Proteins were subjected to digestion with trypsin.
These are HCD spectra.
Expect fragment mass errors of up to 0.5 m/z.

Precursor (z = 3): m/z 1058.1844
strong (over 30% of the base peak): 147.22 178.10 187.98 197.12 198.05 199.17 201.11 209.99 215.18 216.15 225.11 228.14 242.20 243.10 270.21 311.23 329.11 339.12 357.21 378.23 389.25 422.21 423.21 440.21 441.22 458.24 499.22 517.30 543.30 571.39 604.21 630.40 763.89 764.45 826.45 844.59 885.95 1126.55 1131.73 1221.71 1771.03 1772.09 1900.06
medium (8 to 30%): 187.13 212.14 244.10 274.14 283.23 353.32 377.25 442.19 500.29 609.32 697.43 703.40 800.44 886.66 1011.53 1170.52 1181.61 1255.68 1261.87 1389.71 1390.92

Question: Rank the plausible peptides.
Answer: ELNTLC[Carbamidomethyl]SELNVEPFHEEGETTILQLEK (firm)

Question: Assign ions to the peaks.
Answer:
- y1, 147.22
- a2, 215.18
- b2-H2O, 225.11
- b2, 243.10
- a3, 329.11
- b3, 357.21
- y3, 389.25
- b4-H2O, 440.21
- b4, 458.24
- y4, 517.30
- b5, 571.39
- y5, 630.40
- a6, 703.40
- y13++, 763.89
- b7-H2O, 800.44
- y7, 844.59
- y15++, 885.95
- y10, 1131.73
- y21++, 1221.71
- b11-H2O, 1255.68
- y12, 1389.71
- y15, 1771.03
- y16, 1900.06